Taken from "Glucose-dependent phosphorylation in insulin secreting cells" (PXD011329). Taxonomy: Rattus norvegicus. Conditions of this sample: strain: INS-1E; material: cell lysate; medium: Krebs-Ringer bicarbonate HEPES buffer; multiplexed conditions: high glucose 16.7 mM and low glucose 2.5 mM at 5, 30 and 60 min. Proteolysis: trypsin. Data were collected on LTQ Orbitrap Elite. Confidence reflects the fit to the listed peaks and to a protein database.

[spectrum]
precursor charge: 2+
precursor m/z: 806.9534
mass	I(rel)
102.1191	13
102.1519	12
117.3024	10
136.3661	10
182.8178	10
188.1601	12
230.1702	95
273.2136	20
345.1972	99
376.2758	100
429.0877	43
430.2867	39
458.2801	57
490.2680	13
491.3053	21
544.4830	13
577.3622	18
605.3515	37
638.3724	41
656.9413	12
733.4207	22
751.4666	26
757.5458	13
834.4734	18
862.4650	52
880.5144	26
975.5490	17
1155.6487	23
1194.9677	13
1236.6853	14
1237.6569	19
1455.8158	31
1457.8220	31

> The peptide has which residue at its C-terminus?
Lysine, symbol K.

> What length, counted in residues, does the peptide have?
9 residues.

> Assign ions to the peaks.
230.17: tag ion; 345.20: b1; 376.28: y1; 430.29: a2; 458.28: b2; 491.31: y2; 577.36: a3; 605.35: b3; 638.37: y3; 733.42: b4; 751.47: y4; 862.47: b5; 880.51: y5; 975.55: b6; 1155.65: y7; 1237.66: b8

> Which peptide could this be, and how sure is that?
(+229.16)-DIFQEIFDK(+229.16) 0.99